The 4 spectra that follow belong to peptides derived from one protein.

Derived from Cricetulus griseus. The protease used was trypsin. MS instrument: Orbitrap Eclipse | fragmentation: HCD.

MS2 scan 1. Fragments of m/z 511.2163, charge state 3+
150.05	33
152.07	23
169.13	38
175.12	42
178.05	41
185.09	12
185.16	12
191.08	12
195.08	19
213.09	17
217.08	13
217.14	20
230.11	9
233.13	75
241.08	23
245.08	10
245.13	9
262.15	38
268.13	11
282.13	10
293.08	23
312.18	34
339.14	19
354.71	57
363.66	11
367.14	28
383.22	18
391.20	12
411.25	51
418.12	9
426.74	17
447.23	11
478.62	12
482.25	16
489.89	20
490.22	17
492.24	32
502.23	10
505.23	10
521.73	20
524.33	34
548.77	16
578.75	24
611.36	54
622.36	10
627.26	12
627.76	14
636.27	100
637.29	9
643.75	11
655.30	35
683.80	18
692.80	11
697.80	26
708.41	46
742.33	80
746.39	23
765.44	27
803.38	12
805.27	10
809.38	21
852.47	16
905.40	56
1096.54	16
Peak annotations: 175.12 y1 +R; 262.15 y2 +S; 492.24 y4 +TE; 655.30 y5 +Y; 742.33 y6 +S; 905.40 y7 +Y; 521.73 y8++ +H; 578.75 y10++ +GG; 636.27 y11++ +N[+0.9840]; 692.80 y12++ +I; 627.26 b6; 245.13 y2-NH3; 637.29 y5-H2O; 627.76 y11-NH3++; 683.80 y12-H2O++; 233.13 a2; 367.14 int(N[+0.9840]GGH)
Candidates, best first:
1) M[+15.9949]IN[+0.9840]GGHYSYTESR [almost certain]

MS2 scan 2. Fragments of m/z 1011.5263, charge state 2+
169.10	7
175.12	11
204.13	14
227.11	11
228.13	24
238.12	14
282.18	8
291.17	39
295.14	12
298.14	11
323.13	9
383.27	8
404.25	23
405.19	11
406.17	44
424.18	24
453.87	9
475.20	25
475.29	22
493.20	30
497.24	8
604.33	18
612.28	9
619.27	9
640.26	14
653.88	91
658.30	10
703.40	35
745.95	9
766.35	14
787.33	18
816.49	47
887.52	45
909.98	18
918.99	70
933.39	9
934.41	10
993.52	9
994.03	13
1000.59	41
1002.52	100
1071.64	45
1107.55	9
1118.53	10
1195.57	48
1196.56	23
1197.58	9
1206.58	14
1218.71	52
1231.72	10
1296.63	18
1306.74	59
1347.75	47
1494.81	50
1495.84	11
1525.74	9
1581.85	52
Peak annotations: 204.13 y2 +GK; 291.17 y3 +S; 404.25 y4 +L; 475.29 y5 +A; 604.33 y6 +E; 703.40 y7 +V; 816.49 y8 +I; 887.52 y9 +A; 1000.59 y10 +L; 1071.64 y11 +A; 1218.71 y12 +F; 1347.75 y13 +E; 1494.81 y14 +F; 1581.85 y15 +S; 918.99 y18++ +PGT; 1206.58 b12; 909.98 y18-H2O++; 323.13 b4-NH3; 424.18 b5-NH3; 787.33 b8-NH3; 1002.52 p-H2O++; 619.27 int(PGTSFE)
Candidates, best first:
1) QGPGTSFEFALAIVEALSGK [almost certain]

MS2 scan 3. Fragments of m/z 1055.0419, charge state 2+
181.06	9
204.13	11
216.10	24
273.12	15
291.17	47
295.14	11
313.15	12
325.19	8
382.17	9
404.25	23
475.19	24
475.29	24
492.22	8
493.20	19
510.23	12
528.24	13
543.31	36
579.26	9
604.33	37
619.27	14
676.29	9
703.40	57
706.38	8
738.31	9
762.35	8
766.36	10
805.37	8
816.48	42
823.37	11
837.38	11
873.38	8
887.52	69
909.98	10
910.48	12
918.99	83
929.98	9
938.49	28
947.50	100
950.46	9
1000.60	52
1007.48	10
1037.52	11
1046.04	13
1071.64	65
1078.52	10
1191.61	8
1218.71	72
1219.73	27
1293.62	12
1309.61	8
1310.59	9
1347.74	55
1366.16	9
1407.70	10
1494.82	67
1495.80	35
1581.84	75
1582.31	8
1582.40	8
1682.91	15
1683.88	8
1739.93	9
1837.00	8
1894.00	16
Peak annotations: 204.13 y2 +GK; 291.17 y3 +S; 404.25 y4 +L; 475.29 y5 +A; 604.33 y6 +E; 703.40 y7 +V; 816.48 y8 +I; 887.52 y9 +A; 1000.60 y10 +L; 1071.64 y11 +A; 1218.71 y12 +F; 1347.74 y13 +E; 1494.82 y14 +F; 1581.84 y15 +S; 1682.91 y16 +T; 1739.93 y17 +G; 1837.00 y18 +P; 918.99 y18++; 1894.00 y19 +G; 947.50 y19++; 216.10 b2 +SQ; 273.12 b3 +G; 528.24 b6 +PGT; 762.35 b8 +SF; 1293.62 b13; 909.98 y18-H2O++; 910.48 y18-NH3++; 938.49 y19-H2O++; 510.23 b6-H2O; 873.38 b9-H2O; 1046.04 p-H2O++; 313.15 int(GPGT); 619.27 int(PGTSFE)
Candidates, best first:
1) SQGPGTSFEFALAIVEALSGK [almost certain]

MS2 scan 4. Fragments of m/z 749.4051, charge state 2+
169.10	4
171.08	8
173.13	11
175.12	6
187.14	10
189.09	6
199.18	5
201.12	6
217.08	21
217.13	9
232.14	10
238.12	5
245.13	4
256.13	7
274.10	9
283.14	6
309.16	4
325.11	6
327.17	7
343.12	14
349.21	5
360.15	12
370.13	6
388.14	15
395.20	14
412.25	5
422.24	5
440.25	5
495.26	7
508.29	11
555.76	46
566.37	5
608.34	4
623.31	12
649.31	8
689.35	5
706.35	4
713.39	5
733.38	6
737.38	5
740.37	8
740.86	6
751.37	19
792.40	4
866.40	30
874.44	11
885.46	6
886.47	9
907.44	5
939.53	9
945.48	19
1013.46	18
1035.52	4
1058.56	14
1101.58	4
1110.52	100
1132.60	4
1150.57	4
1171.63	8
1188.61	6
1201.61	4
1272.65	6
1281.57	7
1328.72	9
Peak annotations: 495.26 y5; 608.34 y6 +I; 737.38 y7 +E; 874.44 y8 +H; 945.48 y9 +A; 1058.56 y10 +L; 1171.63 y11 +L; 256.13 b3 +GPT; 327.17 b4 +A; 440.25 b5 +L; 238.12 b3-H2O; 309.16 b4-H2O; 422.24 b5-H2O; 412.25 a5
Candidates, best first:
1) GPTALLAHEIGFGSK [almost certain]

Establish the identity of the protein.
protein deglycase (Park7, G3IEU2).

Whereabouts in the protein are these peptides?
GPTALLAHEIGFGSK (108-122), MINGGHYSYTESR (133-145), SQGPGTSFEFALAIVEALSGK (155-175), QGPGTSFEFALAIVEALSGK (156-175).

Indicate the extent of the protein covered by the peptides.
26%, that is 49 of 189 residues.